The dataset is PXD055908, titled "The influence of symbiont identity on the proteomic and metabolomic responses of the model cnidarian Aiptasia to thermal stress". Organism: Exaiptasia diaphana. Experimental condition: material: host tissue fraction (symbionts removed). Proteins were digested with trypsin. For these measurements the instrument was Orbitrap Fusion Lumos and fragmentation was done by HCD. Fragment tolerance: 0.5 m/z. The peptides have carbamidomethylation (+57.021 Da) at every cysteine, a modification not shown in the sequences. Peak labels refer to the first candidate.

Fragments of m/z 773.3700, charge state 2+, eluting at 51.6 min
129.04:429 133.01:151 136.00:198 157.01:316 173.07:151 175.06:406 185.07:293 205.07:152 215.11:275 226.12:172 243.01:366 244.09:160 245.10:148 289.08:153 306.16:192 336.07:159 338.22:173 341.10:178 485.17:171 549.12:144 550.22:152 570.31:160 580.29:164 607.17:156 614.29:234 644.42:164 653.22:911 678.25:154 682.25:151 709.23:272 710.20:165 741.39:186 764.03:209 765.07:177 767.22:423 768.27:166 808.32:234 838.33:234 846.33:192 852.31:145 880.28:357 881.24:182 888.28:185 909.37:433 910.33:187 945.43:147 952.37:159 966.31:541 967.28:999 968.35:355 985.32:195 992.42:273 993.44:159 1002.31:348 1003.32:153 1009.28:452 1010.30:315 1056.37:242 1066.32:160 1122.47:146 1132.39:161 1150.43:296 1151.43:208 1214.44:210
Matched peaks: [(175.06, "y1 +R"), (338.22, "y2 +Y"), (580.29, "y4 +EI"), (709.23, "y5 +E"), (808.32, "y6 +V"), (909.37, "y7 +T"), (1056.37, "y8 +M[Oxidation]"), (1214.44, "y10 +GT"), (185.07, "b2 +AI"), (966.31, "b9"), (157.01, "a2 or y1-H2O"), (136.00, "immonium Y"), (910.33, "y7 13C")]
Top candidate: AIM[Oxidation]GTM[Oxidation]TVEEIYR, probability 99%
Mods: oxidation on M3 and oxidation on M6
Chemical formula: C65H108N16O23S2
Calculated mass: 1544.7215 Da
Intensity explained: 23%
Bonds covered: 9 of 12
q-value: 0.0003
Observed mass: 1544.725 Da
Order taken from the database: A1-I2, G4-T5, E10-I11